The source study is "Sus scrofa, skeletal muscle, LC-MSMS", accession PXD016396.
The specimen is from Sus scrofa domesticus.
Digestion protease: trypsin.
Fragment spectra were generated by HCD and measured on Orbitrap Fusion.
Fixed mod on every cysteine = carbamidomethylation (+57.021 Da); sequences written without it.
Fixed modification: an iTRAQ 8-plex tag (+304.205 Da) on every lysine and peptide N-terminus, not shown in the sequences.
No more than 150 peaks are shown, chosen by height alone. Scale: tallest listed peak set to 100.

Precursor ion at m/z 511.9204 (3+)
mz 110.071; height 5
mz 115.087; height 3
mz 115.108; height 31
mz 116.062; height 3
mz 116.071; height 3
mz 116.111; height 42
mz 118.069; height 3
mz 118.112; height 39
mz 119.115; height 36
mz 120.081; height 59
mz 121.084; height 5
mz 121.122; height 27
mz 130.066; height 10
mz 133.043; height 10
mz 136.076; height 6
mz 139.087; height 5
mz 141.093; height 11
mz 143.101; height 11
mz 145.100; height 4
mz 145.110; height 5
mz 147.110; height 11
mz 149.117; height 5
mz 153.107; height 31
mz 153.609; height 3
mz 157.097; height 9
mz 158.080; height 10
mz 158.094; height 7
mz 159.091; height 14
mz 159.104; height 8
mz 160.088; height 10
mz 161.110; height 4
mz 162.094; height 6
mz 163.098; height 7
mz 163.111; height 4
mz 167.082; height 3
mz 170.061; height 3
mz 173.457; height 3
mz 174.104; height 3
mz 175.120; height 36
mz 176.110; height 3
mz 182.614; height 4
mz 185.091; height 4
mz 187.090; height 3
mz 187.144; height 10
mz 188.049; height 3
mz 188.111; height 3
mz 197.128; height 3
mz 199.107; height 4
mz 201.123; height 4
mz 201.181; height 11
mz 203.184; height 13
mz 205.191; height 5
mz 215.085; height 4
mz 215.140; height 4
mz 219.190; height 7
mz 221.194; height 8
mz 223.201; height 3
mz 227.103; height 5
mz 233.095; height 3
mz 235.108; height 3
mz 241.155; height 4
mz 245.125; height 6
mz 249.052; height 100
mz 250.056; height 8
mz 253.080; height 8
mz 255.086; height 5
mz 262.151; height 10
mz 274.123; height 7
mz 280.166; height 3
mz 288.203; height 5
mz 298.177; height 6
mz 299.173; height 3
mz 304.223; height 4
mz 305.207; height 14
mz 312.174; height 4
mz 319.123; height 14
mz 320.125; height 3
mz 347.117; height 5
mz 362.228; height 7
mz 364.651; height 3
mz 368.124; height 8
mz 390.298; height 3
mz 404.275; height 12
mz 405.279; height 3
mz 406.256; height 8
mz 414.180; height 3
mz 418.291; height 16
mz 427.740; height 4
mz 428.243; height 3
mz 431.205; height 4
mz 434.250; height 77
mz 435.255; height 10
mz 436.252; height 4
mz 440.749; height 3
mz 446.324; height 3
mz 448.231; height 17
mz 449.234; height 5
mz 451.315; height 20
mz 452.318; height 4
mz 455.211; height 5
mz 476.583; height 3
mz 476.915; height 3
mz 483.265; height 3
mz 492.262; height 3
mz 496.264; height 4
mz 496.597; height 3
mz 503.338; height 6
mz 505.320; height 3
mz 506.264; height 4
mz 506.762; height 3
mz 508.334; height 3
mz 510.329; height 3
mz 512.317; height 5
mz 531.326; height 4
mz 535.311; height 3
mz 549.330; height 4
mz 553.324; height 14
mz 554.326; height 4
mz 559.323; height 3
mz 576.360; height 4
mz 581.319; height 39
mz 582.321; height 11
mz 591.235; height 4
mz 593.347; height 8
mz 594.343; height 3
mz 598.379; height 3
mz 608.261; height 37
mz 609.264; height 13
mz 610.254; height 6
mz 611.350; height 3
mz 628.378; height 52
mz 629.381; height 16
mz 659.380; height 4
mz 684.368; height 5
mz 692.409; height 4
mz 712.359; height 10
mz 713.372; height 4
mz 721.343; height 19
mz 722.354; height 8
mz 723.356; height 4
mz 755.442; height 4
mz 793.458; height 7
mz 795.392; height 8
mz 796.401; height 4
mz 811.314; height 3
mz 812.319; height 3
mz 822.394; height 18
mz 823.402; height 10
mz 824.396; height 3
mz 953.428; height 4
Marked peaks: 175.12 y1, 262.15 y2, 448.23 y3, 608.26 y4, 721.34 y5, 822.39 y6, 953.43 y7, 434.25 b1, 581.32 b2, 712.36 b3, 158.09 y1-NH3, 245.13 y2-NH3, 431.21 y3-NH3, 591.24 y4-NH3, 795.39 b4-H2O, 406.26 a1, 553.32 a2, 684.37 a3, 133.04 Imm-C(cam), 159.09 Imm-W, 115.11 tag reporter, 116.11 tag reporter, 118.11 tag reporter, 119.12 tag reporter, 121.12 tag reporter, 435.26 b1 isotope, 449.23 y3 isotope, 554.33 a2 isotope, 582.32 b2 isotope, 609.26 y4 isotope, 722.35 y5 isotope, 723.36 y5 2nd isotope, 796.40 b4-H2O isotope, 823.40 y6 isotope
Shortlist:
1. EFMTLCWSR - 0.99
Elemental formula: C61[13C]7H104N17[15N]O18S2 | Intensity explained: 41% | Bonds covered: 8 of 8 | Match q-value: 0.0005